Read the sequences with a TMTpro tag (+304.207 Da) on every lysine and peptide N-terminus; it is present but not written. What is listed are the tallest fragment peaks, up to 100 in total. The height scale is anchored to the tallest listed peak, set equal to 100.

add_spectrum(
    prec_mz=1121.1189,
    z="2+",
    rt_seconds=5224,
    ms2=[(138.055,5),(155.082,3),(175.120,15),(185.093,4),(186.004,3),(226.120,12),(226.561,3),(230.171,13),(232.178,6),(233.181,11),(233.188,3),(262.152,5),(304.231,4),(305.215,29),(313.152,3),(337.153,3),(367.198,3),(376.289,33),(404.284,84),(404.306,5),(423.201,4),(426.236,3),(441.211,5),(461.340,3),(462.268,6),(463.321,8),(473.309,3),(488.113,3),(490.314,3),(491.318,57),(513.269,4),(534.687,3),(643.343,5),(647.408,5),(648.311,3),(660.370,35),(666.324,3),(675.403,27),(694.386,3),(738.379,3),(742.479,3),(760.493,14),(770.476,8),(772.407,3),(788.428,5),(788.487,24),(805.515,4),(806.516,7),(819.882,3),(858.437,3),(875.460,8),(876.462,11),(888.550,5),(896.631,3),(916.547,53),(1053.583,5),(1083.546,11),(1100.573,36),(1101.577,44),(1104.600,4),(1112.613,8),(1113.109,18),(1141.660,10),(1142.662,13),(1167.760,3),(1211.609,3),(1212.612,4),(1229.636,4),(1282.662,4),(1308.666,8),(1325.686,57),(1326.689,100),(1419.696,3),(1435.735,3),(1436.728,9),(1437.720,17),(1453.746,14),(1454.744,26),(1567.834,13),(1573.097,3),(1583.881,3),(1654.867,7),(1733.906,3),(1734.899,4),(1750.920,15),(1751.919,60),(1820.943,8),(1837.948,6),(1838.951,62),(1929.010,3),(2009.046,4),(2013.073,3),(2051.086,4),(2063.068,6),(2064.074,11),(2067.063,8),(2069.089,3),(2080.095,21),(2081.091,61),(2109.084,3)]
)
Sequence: VSPSIQPQPQSQPTSLSR (confidence 99%)
Modifications: only the fixed ones
Elemental formula: C90[13C]7H162N26[15N]2O32
Theoretical neutral mass: 2240.2085 Da
Mass error: +6.6 ppm
Explained intensity: 55%
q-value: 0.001
From protein: Tensin-1 (Tns1, E9Q0S6)
Position in protein: 153-170
Protein's organism: Mus musculus
Neutral mass: 2240.223 Da
Stretches of unproven order: P3-S4, P7-Q8, P9-Q10, P13-T14, S15-L16
Peak labels:
- 404.28: b1
- 491.32: b2
- 1325.69: y12
- 916.55: b6
- 1101.58: y10 iso1
- 1100.57: y10
- 660.37: y6
- 376.29: a1
- 305.22: intact tag
- 675.40: b4
- 788.49: b5
- 1113.11: prec-NH3++ iso1
- 175.12: y1
- 1750.92: y16
- 760.49: a5
- 1453.75: y13
- 1142.66: b8 iso1
- 226.12: internal QP
- 1083.55: y10-NH3
- 1141.66: b8
- 1436.73: y13-NH3
- 463.32: a2
- 1308.67: y12-NH3
- 1112.61: prec-NH3++
- 770.48: b5-H2O
- 875.46: y8
- 462.27: y4
- 1837.95: y17
- 888.55: a6
- 788.43: y7
- 441.21: internal QPQS
- 262.15: y2
- 643.34: y6-NH3
- 647.41: a4
- 1212.61: y11-NH3 iso1
- 185.09: internal SP
- 473.31: b2-H2O
- 1435.74: y13-H2O
- 426.24: internal PSIQ
- 858.44: y8-NH3
- 313.15: internal PQS
- 666.32: internal PQPQSQ
- 1211.61: y11-NH3

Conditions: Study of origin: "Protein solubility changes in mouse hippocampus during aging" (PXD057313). Species sampled: Mus musculus. Sample details: run type: fraction series; material: hippocampus; fraction: 40. Proteolytic enzyme: trypsin. The mass spectrometer used was Orbitrap Exploris 480, with HCD as the fragmentation method.